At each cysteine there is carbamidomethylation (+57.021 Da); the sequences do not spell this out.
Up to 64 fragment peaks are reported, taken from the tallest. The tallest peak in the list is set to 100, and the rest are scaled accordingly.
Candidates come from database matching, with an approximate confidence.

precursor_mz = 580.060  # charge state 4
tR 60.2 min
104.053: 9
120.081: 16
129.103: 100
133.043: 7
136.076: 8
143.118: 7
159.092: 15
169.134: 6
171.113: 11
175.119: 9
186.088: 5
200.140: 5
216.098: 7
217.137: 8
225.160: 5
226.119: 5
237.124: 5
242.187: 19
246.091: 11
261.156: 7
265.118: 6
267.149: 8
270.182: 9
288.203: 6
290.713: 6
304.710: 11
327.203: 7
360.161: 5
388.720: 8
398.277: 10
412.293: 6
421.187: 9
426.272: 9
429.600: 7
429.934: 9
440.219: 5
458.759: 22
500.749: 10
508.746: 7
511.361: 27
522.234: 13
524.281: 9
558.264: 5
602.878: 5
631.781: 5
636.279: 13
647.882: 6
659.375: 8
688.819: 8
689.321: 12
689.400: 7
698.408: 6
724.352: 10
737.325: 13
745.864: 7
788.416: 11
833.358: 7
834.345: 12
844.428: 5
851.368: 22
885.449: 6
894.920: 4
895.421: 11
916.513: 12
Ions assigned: 261.156 y2 +NK, 421.187 y3 +C, 522.234 y4 +T, 636.279 y5 +N, 737.325 y6 +T, 851.368 y7 +N, 242.187 b2 +LK, 412.293 b4 +GI, 511.361 b5 +V, 304.710 b6(2+) +P, 647.882 b12(2+), 698.408 b13(2+) +T, 129.103 y1-H2O, 360.161 y6-H2O(2+), 833.358 y7-H2O, 834.345 y7-NH3, 894.920 y16-H2O(2+), 895.421 y16-NH3(2+), 225.160 b2-NH3, 689.400 b13-H2O(2+), 270.182 internal GIV, 398.277 internal KGIV, 133.043 Imm-C(cam)
Rank 1: LKGIVPLAKVDCTANTNTCNK (strong, 90%)
Theoretical neutral mass: 2316.1930 Da
Explained intensity: 50%
Organism: Homo sapiens
Neutral mass: 2316.211 Da
Stretches of unproven order: L1-K2, G3-I4, L7-C12, N20-K21

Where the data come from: The sample under study is from Homo sapiens. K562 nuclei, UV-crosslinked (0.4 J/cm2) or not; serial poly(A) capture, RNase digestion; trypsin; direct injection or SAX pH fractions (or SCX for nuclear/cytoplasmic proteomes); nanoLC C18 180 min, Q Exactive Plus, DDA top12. Conditions of this sample: strain: K562; material: cytoplasmic fraction; extract: total protein; method: nanoLC-MS/MS Q Exactive Plus, data-dependent. Digest: trypsin. The technique used to fragment the peptides was HCD.